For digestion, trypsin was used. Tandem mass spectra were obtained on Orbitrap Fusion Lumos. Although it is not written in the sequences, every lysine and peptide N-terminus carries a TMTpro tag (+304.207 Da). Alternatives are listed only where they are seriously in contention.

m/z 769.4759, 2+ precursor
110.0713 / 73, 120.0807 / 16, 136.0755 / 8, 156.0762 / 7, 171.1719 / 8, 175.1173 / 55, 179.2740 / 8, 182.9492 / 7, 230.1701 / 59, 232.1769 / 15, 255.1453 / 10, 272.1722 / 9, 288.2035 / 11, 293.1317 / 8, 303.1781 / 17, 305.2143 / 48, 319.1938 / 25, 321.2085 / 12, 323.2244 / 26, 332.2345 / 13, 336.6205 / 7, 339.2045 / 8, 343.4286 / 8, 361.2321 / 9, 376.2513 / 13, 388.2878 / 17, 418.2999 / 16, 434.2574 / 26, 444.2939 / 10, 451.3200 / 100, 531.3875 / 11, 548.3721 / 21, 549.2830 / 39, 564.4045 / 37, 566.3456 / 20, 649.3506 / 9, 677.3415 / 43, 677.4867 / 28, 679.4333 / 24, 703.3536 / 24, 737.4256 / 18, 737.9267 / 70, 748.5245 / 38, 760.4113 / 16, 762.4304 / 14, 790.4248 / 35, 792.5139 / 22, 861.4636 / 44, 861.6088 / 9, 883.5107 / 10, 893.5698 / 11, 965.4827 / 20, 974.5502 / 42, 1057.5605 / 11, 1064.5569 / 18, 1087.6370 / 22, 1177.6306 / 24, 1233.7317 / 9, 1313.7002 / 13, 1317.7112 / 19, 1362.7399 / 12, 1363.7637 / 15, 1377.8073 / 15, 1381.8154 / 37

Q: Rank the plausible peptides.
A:
1. EDQIALLK: confident

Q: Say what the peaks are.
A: 451.3200: y1; 564.4045: y2; 677.4867: y3; 748.5245: y4; 861.6088: y5; 434.2574: b1; 549.2830: b2; 677.3415: b3; 790.4248: b4; 861.4636: b5; 974.5502: b6; 1087.6370: b7; 649.3506: a3; 762.4304: a4; 305.2143: cleaved tag

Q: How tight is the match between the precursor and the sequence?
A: The m/z should be 769.4759 in theory, so the error is 0.0 ppm.